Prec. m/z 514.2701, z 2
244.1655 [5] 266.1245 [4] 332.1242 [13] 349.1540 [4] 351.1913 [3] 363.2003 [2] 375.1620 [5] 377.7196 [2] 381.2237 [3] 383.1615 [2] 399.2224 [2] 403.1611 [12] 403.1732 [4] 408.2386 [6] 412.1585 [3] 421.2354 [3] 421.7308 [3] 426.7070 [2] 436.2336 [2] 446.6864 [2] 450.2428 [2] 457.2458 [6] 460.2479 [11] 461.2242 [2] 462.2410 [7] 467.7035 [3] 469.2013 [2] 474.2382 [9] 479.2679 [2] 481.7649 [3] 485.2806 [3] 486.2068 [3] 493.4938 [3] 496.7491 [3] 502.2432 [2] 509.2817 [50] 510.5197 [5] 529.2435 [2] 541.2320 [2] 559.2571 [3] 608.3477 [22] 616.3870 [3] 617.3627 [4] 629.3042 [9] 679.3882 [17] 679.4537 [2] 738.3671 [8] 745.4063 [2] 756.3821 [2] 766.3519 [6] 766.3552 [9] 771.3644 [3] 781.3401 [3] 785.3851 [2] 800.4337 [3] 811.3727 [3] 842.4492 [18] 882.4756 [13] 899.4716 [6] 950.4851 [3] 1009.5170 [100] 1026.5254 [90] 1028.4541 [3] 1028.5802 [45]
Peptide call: QGYAVGAHPK, 0.99
Precursor error: +0.9 ppm
Observed mass: 1026.526 Da
Residues the ladder does not order: G6-A7, P9-K10
Fragment ions:
  244.1655 y2
  266.1245 int(GAH)
  332.1242 b3-NH3
  349.1540 b3
  381.2237 y3
  403.1611 b4-NH3
  421.7308 y8²⁺
  450.2428 y9²⁺
  509.2817 y5
  559.2571 b6-NH3
  608.3477 y6
  629.3042 b7-H2O
  679.3882 y7
  766.3552 b8-H2O
  842.4492 y8
  899.4716 y9

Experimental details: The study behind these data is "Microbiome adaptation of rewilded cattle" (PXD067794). The sample originates from Bos taurus. The sample: material: feces; setting: rewilded free-ranging herd, forest and coastal foraging; extract: microbial cell protein, in-gel tryptic digest. The digest was prepared with trypsin. The measurements were made on timsTOF Pro.